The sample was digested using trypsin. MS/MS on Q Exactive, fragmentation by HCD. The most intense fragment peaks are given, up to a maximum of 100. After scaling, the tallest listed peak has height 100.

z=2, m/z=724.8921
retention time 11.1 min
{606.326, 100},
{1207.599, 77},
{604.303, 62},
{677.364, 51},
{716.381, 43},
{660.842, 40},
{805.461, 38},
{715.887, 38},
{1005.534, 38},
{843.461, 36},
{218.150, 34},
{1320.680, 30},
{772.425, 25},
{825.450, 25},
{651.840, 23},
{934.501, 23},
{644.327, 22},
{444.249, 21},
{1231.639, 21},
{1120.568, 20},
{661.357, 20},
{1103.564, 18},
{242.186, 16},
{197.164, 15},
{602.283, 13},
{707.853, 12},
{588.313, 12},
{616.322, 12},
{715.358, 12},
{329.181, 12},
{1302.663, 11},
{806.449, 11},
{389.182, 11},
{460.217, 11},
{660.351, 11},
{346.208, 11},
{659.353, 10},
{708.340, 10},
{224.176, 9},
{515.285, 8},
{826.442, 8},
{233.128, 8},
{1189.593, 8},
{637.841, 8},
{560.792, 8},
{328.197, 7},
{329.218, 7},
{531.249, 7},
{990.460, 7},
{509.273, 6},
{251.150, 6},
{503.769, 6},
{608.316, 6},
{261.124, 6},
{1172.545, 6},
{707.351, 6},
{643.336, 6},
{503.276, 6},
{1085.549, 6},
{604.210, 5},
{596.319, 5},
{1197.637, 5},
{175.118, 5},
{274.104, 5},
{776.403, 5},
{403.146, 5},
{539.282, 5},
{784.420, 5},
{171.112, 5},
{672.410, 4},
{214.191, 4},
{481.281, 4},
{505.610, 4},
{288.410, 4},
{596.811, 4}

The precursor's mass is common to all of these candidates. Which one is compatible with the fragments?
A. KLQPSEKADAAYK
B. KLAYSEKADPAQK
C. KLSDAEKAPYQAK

C, namely KLSDAEKAPYQAK. Per candidate, the matched b and y ions number 7 for A, 10 for B and 27 for C.

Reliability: 99%
Identified fragments: [(214.19, "a2"), (218.15, "y2"), (224.18, "b2-H2O"), (233.13, "PY-CO internal"), (242.19, "b2"), (261.12, "PY internal"), (274.10, "SDA internal"), (328.20, "y3-H2O"), (329.18, "y3-NH3"), (329.22, "b3"), (346.21, "y3"), (389.18, "PYQ internal"), (403.15, "SDAE internal"), (444.25, "b4"), (460.22, "APYQ internal"), (503.28, "y9(2+)"), (509.27, "y4"), (515.29, "b5"), (560.79, "y10(2+)"), (604.30, "y11(2+)"), (606.33, "y5"), (616.32, "b11(2+)"), (643.34, "b12-NH3(2+)"), (644.33, "b6"), (651.84, "b12(2+)"), (660.84, "y12(2+)"), (677.36, "y6"), (715.89, "precursor-H2O(2+)"), (716.38, "precursor-NH3(2+)"), (772.43, "b7"), (805.46, "y7"), (825.45, "b8-H2O"), (826.44, "b8-NH3"), (843.46, "b8"), (934.50, "y8"), (1005.53, "y9"), (1085.55, "b10-H2O"), (1103.56, "b10"), (1120.57, "y10"), (1189.59, "y11-H2O"), (1207.60, "y11"), (1231.64, "b11"), (1302.66, "b12"), (1320.68, "y12")]